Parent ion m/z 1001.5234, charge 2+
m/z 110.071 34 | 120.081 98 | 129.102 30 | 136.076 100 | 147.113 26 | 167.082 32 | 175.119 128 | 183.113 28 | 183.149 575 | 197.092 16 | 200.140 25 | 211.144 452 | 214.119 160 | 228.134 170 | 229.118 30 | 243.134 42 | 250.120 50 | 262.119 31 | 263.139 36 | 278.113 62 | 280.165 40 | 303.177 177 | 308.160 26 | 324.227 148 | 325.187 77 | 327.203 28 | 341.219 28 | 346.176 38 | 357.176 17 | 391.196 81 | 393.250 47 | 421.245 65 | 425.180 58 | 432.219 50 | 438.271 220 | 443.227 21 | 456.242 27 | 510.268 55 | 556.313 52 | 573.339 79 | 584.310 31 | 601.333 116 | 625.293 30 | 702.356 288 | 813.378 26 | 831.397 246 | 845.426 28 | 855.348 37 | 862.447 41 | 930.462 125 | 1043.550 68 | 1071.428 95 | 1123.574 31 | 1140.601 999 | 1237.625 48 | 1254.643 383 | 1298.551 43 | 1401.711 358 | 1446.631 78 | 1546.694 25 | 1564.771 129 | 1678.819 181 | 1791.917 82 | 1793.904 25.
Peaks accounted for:
  1140.601 y10+
  183.149 a2+
  211.144 b2+
  1254.643 y11+
  1401.711 y12+
  702.356 y6+
  831.397 y7+
  438.271 b4+
  1678.819 y14+
  303.177 y2+
  228.134 LN internal
  214.119 NV internal
  324.227 b3+
  1564.771 y13+
  175.119 y1+
  930.462 y8+
  601.333 b5+
  136.076 Y immonium
  120.081 F immonium
  1791.917 y15+
  391.196 LNY internal
  573.339 a5+
  325.187 NPL internal
  1043.550 y9+
  421.245 b4-NH3+
  278.113 NY internal
  425.180 NYF internal
  432.219 y3+
  250.120 NY-CO internal
  1237.625 y11-NH3+
  862.447 b7+
  584.310 b5-NH3+
  1123.574 y10-NH3+
  262.119 FN internal
  229.118 VE internal
  845.426 b7-NH3+
  341.219 ILN internal
  813.378 y7-H2O+
  200.140 LN-CO internal
  357.176 VEQ internal
Candidate peptides: {"PILNYFNPLVEGNVEQR": "secure, 99%"}
Modified residues: none
Theoretical neutral mass: 2001.0320 Da
Mass error: +0.1 ppm
Intensity explained: 87%
Backbone bonds with an ion: 13 of 16
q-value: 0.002
Observed mass: 2001.032 Da

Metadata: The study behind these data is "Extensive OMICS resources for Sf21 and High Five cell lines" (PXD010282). Species in the dataset: Spodoptera frugiperda and Trichoplusia ni. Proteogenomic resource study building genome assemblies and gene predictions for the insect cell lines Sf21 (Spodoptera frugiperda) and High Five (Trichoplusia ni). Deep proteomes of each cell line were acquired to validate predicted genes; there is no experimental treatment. Sample conditions: strain: Sf21; material: cells; extract: tryptic peptides, high pH reversed-phase prefractionated; method: MaxQuant Andromeda peak list, HCD FTMS. Protease used: trypsin. Where isotope peaks gave a fragment's charge, it was converted to its singly charged m/z.